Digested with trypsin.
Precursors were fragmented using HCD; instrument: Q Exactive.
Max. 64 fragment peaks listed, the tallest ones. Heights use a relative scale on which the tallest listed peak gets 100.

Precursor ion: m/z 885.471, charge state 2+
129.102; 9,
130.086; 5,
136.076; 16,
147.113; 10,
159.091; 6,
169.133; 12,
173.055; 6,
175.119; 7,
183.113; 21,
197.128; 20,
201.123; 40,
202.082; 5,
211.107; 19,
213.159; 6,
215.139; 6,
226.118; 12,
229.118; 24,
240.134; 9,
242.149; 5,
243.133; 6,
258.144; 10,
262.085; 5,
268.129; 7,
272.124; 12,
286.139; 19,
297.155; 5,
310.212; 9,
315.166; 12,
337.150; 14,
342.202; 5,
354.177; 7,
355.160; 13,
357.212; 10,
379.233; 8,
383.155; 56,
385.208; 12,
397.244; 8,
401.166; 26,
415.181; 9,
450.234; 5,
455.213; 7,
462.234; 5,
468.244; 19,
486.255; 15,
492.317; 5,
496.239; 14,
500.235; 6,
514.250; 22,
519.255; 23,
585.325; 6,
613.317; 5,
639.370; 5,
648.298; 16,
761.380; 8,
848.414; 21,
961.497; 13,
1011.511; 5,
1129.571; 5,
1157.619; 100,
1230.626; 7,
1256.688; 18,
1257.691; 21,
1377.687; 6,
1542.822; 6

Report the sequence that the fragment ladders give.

The 2+ precursor at m/z 885.471 corresponds to a neutral mass of 1768.927 Da.

y fragments, read from the C-terminus, starting with one water and one proton (19.018):
y1 147.113: +128.095 = K
y3 462.234: +315.121 = maybe E + W; order not shown
y4 519.255: +57.021 = G
y5 648.298: +129.043 = E
y6 761.380: +113.082 = L/I
y7 848.414: +87.034 = S
y8 961.497: +113.083 = L/I
y10 1157.619: +196.122 = maybe P + V; order not shown
y11 1256.688: +99.069 = V
From: last y ion; to: whole peptide (MH+); difference: 513.25 = unidentified residues

Starting from a proton (1.007), the b series reads from the N-terminus:
b2 229.118: +228.111 = maybe D + L/I, or E + V, or M + P; order not shown
b3 286.139: +57.021 = G
b4 401.166: +115.027 = perhaps D
b5 514.250: +113.084 = L/I
b6 613.317: +99.067 = V

These steps get as far as <228.111>G<115.027>LV<196.122>LSLEG<315.121>K, leaving the gaps open. Leu and Ile weigh the same, so both are written L.

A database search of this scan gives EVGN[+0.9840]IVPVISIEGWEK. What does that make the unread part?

EV weighs 228.111, for the gap of 228.111.
N[+0.9840] weighs 115.027, for the gap of 115.027.
PV weighs 196.121, for the gap of 196.122.
WE weighs 315.122, for the gap of 315.121.
Its calculated mass is 1768.925 Da, and the precursor gives 1768.927.

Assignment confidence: firm
Peak annotations:
1157.619	y10
383.155	b4-H2O
201.123	a2
401.166	b4
229.118	b2
519.255	y4
514.250	b5
1257.691	y11 iso1
848.414	y7
197.128	int VP
286.139	b3
211.107	b2-H2O
1256.688	y11
648.298	y5
486.255	a5
496.239	b5-H2O
961.497	y8
272.124	int VGN[+0.9840]
169.133	int VP-CO
385.208	int VGN[+0.9840]I
258.144	a3
147.113	y1
310.212	int IVP
129.102	y1-H2O
397.244	int PVIS
761.380	y6
268.129	b3-H2O
243.133	int IE
213.159	int IV
585.325	a6
173.055	int GN[+0.9840]
215.139	int IE-CO
159.091	W immonium
130.086	y1-NH3
639.370	int PVISIE
462.234	y3
613.317	b6